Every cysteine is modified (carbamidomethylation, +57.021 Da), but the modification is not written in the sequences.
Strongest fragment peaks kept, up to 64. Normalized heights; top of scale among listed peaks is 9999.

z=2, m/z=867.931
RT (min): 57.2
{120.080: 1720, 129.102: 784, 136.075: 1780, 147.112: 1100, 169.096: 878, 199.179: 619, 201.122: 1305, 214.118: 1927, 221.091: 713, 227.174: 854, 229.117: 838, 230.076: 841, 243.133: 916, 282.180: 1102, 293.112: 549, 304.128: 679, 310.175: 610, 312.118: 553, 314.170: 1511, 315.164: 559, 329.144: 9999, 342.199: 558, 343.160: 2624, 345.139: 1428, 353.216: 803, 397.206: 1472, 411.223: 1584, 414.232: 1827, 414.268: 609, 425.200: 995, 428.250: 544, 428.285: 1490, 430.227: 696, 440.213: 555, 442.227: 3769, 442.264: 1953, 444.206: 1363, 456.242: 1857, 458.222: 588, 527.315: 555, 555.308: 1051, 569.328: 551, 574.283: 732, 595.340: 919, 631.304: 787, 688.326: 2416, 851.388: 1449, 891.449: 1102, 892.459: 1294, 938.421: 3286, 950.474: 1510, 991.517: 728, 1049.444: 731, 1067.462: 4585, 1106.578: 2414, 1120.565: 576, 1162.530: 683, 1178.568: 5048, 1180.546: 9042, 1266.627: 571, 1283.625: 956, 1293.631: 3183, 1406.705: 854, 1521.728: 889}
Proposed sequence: VNDLILESYGGYTYK
Reliability: near certain, 99%
Elemental formula: C80H119N17O26 | Monoisotopic mass: 1733.8512 Da | Explained intensity: 66% | Bonds covered: 13 of 14 | From protein: Amine oxidase (LOC116308551, A0A6P8J5B0) | Neutral mass: 1733.847 Da
Peak assignments:
329.144 → b3
1180.546 → y10
1067.462 → y9
442.227 → b4
938.421 → y8
1293.631 → y11
343.160 → internal NDL
688.326 → y6
214.118 → b2
456.242 → internal NDLI
414.232 → a4
136.075 → immonium Y
411.223 → y3
851.388 → y7
201.122 → internal DL-CO
147.112 → y1
555.308 → b5
425.200 → b4-NH3
243.133 → internal LE
1521.728 → y13
227.174 → internal LI
1406.705 → y12
230.076 → internal ND
229.117 → internal DL
631.304 → y5
129.102 → y1-H2O
574.283 → y4
1049.444 → y9-H2O
221.091 → internal YG
1162.530 → y10-H2O
199.179 → internal LI-CO
310.175 → y2
342.199 → internal DLI
527.315 → a5
312.118 → b3-NH3

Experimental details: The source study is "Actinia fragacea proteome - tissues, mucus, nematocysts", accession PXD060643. The sample under study is from Actinia fragacea. Conditions of this sample: extract: SDT buffer protein extract, trypsin digest. Protease for the digest: trypsin. The instrument was Q Exactive HF.